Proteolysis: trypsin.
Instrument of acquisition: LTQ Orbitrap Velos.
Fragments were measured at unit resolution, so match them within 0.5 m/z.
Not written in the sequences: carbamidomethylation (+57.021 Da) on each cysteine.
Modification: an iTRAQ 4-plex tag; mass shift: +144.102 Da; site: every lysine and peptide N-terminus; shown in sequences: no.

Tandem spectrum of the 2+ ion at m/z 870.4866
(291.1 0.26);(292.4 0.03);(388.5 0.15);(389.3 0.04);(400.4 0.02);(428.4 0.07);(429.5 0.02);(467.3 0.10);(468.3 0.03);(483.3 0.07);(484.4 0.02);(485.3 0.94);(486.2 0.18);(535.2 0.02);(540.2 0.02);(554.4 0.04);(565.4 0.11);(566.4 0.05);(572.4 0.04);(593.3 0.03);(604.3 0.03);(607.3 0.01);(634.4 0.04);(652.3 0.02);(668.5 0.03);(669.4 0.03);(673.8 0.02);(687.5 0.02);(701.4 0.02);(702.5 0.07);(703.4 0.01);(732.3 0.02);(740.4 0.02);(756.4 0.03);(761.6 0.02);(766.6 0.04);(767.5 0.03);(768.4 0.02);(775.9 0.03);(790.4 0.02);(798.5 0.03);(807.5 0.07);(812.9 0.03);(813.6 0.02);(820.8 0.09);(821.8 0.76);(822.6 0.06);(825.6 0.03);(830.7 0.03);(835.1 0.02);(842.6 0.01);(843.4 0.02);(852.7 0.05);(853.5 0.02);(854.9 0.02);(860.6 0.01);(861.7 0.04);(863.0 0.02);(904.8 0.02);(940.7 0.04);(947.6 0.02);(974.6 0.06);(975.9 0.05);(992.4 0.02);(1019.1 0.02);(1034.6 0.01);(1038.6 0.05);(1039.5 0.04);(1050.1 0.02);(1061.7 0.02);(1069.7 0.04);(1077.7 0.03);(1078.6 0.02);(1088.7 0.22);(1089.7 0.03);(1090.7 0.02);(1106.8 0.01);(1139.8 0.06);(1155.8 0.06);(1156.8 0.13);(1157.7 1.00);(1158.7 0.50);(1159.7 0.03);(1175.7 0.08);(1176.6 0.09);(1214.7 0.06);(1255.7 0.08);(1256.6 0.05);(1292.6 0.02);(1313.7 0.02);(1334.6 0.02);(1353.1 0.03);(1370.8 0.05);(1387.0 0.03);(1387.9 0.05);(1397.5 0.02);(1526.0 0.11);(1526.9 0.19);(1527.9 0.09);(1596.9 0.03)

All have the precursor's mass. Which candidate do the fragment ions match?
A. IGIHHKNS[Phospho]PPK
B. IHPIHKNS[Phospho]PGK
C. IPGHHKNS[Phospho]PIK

A, i.e. IGIHHKNS[Phospho]PPK.

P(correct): 0.99
Peak annotations:
| m/z | ion |
|---|---|
| 291.1 | y1 |
| 388.5 | y2 |
| 389.3 | y2+i |
| 400.4 | a3 |
| 428.4 | b3 |
| 429.5 | b3+i |
| 467.3 | y3-H2O |
| 485.3 | y3 |
| 486.2 | y3+i |
| 554.4 | y4-H3PO4 |
| 565.4 | b4 |
| 566.4 | b4+i |
| 634.4 | y4-H2O |
| 652.3 | y4 |
| 668.5 | y5-H3PO4 |
| 702.5 | b5 |
| 703.4 | b5+i |
| 821.8 | precursor-H3PO4(2+) |
| 940.7 | y6-H3PO4 |
| 974.6 | b6 |
| 1038.6 | y6 |
| 1077.7 | y7-H3PO4 |
| 1078.6 | y7-H3PO4+i |
| 1088.7 | b7 |
| 1089.7 | b7+i |
| 1157.7 | b8-H3PO4 |
| 1158.7 | b8-H3PO4+i |
| 1175.7 | y7 |
| 1214.7 | y8-H3PO4 |
| 1255.7 | b8 |
| 1256.6 | b8+i |